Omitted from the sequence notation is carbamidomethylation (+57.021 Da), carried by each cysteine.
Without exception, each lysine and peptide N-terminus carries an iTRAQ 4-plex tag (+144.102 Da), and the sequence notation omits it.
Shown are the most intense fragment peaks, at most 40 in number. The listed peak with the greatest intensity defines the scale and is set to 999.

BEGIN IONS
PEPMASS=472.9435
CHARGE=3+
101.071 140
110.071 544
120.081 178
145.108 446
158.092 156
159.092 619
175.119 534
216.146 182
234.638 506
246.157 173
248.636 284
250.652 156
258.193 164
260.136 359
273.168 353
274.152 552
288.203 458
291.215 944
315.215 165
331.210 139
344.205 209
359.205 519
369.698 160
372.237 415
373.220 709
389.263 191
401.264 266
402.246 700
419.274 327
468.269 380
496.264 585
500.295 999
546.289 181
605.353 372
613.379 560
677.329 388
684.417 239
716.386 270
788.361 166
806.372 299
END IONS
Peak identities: 291.215 [y1] | 419.274 [y2] | 605.353 [y3] | 273.168 [b1] | 372.237 [b2] | 500.295 [b3] | 613.379 [b4] | 684.417 [b5] | 401.264 [y2-H2O] | 402.246 [y2-NH3] | 716.386 [y4-NH3] | 101.071 [imm. Q] | 159.092 [imm. W] | 145.108 [cleaved tag]
Proposed sequence: QVQLAQWQK (confident)
Mods: only the fixed ones
Chemical formula: C59[13C]6H105N17[15N]2O16
Monoisotopic mass: 1415.8129 Da
Mass error: -3.0 ppm
Share of listed intensity explained: 44%
Cleavages seen: 8 of 8
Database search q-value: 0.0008
Source protein: Cytochrome c oxidase assembly factor 3 homolog, mitochondrial (Coa3, Q9D2R6)
Residues: 40-48
Species: Mus musculus
Neutral mass: 1415.809 Da
Order taken from the database: none

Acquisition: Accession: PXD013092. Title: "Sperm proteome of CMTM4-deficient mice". The sample analysed here came from Mus musculus. Sample details: material: sperm; itraq mix: Cmtm4 knockout and wild type. Protein cleavage by trypsin. The mass spectrometer was Q Exactive.